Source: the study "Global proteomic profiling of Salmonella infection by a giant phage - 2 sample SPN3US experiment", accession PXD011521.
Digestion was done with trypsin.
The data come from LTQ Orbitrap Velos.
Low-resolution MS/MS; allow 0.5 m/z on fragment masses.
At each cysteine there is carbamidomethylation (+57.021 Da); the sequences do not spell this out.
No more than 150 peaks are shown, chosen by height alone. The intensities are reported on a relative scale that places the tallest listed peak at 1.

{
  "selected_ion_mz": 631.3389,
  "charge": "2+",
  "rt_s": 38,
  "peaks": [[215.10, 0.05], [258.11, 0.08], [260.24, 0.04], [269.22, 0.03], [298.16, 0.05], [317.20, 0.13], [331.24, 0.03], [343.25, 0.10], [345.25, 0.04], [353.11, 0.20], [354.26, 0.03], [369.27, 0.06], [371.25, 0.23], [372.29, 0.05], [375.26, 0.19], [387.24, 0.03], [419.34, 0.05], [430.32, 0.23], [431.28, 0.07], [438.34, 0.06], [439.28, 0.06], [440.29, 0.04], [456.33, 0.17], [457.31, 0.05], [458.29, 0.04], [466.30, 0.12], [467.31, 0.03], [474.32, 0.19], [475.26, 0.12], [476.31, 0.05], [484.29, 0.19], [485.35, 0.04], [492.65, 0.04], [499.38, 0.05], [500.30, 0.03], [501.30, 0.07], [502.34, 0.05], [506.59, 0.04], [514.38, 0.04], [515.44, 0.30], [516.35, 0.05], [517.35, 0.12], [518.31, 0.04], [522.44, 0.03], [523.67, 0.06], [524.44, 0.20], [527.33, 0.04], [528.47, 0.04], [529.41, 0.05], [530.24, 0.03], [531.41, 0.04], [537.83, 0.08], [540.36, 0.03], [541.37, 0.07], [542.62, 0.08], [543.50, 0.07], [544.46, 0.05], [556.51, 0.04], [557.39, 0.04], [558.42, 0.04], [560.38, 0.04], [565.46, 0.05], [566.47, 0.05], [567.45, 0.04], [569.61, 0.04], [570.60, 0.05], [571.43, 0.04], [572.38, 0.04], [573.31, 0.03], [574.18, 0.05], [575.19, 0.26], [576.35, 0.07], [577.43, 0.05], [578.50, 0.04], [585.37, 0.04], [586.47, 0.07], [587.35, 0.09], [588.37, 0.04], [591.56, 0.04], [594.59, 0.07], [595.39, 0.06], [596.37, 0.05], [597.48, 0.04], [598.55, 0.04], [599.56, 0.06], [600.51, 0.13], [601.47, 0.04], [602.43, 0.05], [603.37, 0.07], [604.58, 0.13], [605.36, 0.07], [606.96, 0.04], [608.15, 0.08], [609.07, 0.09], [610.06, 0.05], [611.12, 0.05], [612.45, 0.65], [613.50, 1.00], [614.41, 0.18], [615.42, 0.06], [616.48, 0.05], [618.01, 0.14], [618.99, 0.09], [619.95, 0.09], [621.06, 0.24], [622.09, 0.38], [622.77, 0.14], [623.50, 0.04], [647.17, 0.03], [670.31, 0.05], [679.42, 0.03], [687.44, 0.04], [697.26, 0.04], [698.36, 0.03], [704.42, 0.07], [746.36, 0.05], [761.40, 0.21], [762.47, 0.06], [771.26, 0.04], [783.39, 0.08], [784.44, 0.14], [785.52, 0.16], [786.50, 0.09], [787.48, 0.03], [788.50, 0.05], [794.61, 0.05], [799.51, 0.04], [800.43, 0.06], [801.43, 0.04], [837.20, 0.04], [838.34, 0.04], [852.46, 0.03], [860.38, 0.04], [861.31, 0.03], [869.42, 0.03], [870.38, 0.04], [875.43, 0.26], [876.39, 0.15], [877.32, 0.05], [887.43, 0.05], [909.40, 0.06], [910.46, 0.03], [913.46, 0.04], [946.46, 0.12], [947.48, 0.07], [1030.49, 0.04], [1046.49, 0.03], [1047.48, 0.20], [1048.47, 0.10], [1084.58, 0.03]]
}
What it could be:
- ITTANGETVSLR - very strong, 99%
PTMs: none | Elemental formula: C52H92N16O20 | Backbone bonds with an ion: 7 of 11 | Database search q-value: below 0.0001 | Precursor neutral mass: 1260.663 Da
Labelled peaks: 215.10 -> b2, 298.16 -> b3-H2O, 369.27 -> b4-H2O, 375.26 -> y3, 387.24 -> b4, 456.33 -> y4-H2O, 474.32 -> y4, 484.29 -> b5-NH3, 485.35 -> b5-NH3 isotope, 501.30 -> b5, 515.44 -> y10-H2O²⁺, 524.44 -> y10²⁺, 575.19 -> y5 or y11²⁺, 622.09 -> precursor-H2O²⁺, 670.31 -> b7-NH3, 704.42 -> y6, 761.40 -> y7, 762.47 -> y7 isotope, 869.42 -> b9-H2O, 870.38 -> b9-NH3, 875.43 -> y8, 876.39 -> y8 isotope, 887.43 -> b9, 946.46 -> y9, 947.48 -> y9 isotope, 1047.48 -> y10, 1048.47 -> y10 isotope